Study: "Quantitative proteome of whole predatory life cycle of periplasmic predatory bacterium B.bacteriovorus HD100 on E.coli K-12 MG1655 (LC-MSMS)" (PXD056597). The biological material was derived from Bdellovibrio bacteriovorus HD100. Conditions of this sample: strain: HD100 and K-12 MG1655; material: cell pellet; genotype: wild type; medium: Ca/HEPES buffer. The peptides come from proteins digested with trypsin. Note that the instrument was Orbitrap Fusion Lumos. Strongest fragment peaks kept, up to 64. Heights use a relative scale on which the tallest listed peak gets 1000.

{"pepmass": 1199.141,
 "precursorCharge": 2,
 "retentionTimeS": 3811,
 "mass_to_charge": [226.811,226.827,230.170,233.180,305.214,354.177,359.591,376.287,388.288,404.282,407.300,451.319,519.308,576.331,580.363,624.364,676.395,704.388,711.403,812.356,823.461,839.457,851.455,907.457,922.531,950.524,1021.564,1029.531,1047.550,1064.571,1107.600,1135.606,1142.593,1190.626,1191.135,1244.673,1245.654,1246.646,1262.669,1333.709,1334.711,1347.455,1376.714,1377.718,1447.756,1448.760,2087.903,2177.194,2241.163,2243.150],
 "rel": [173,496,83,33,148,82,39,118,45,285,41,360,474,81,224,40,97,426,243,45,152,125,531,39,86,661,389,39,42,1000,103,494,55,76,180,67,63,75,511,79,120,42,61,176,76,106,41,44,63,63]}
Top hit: (+304.21)-VDGQFVANPTPQQMEK(+304.21) (prob. 99%)
Mods: a TMTpro tag on the N-terminus and a TMTpro tag on K16 | Elemental formula: C93[13C]14H171N23[15N]4O32S | Calculated monoisotopic mass: 2396.2655 Da | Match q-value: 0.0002 | Protein match: Polyribonucleotide nucleotidyltransferase (pnp, Q6MMS2) | Protein positions: 154-169 | Organism: Bdellovibrio bacteriovorus | Observed mass: 2396.267 Da
Annotated peaks: y6 1064.571, b6 950.524, b5 851.455, y8 1262.669, b8 1135.606, b2 519.308, b4 704.388, b7 1021.564, y1 451.319, b1 404.282, y3 711.403, y2 580.363, p-NH3(2+) M+1 1191.135, a5 823.461, whole tag 305.214, y4 839.457, b10 M+1 1334.711, a1 376.287, y10 M+1 1448.760, a4 676.395, a6 922.531, PQQ internal 354.177, b3 576.331, b10 1333.709, y10 1447.756, p-NH3(2+) 1190.626, y8-H2O 1244.673, y8-NH3 1245.654, y9 1376.714, y6-NH3 1047.550